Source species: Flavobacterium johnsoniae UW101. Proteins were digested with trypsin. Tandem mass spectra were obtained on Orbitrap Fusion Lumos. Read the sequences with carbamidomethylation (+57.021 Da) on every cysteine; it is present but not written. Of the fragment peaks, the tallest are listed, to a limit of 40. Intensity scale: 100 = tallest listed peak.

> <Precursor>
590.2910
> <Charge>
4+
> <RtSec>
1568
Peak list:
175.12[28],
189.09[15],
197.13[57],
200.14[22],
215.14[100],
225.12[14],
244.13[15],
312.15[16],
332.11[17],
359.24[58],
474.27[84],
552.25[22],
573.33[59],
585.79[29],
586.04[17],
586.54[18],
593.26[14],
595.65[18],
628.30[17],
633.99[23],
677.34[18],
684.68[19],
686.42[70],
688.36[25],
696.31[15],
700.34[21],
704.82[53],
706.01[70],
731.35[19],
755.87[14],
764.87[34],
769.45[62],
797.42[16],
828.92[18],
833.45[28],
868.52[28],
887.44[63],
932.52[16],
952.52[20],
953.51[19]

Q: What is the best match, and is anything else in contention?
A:
1) ELSEDKKENSEHVM(+15.99)LVDLAR | 0.99

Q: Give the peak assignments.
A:
a2 215.14
y4 474.27
y6 686.42
y18+++ 706.01
y7-CH4SO 769.45
y5 573.33
y3 359.24
b12-H2O++ 704.82
y13++ 764.87
parent-H2O++++ 585.79
y7 833.45
y1 175.12
y8-CH4SO 868.52
y16+++ 633.99
y15+++ 595.65
y14++ 828.92
parent-NH3++++ 586.04
SED internal 332.11
b3-H2O 312.15
y8 932.52
DK internal 244.13
y13-H2O++ 755.87
b2-H2O 225.12

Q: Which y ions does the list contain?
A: y1, y3, y4, y5, y6, y7, y8, y13, y14, y15, y16 and y18.

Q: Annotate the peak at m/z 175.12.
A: m/z 175.12, ion y1, the last residue (R), charge 1+.